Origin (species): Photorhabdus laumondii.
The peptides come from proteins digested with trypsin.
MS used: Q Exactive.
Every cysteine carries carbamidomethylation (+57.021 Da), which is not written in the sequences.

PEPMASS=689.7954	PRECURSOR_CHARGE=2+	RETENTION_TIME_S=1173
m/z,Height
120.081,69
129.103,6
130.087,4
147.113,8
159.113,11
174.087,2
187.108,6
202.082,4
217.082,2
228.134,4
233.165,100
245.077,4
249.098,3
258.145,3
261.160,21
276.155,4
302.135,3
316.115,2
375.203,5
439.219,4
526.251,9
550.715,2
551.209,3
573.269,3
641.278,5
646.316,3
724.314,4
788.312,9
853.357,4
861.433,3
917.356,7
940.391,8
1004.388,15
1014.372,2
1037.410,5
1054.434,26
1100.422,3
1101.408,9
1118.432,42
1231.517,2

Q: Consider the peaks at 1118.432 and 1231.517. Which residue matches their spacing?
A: The residue mass of leucine or isoleucine (L/I) is 113.084, which matches the gap of 113.085.

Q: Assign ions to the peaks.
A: a2 233.17 | imm(F) 120.08 | y9 1118.43 | y9-CH4SO 1054.43 | b2 261.16 | y8 1004.39 | y9-NH3 1101.41 | y4 526.25 | y6 788.31 | y1 147.11 | y8-CH4SO 940.39 | y7 917.36 | y1-H2O 129.10 | y5 641.28 | b3 375.20 | int. NS 202.08 | y3 439.22 | y6-CH4SO 724.31 | y2 276.16 | y1-NH3 130.09 | y7-CH4SO 853.36 | int. IN 228.13 | y9-H2O 1100.42 | b5-H2O 573.27 | y2-H2O 258.15 | y9-NH3++ 551.21 | y10 1231.52 | y9-H2O++ 550.72 | int. NS-CO 174.09 | int. SE 217.08

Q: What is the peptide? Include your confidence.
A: FINSEM[Oxidation]DSYEK
Confidence: 99%

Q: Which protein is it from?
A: Killer protein of pyocin s3 (GPY51_16160, A0A6L9JUP4), residues 81 to 91 (shared; other genes: 1).

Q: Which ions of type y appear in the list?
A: y1, y2, y3, y4, y5, y6, y7, y8, y9 and y10.

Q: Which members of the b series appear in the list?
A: b2 and b3.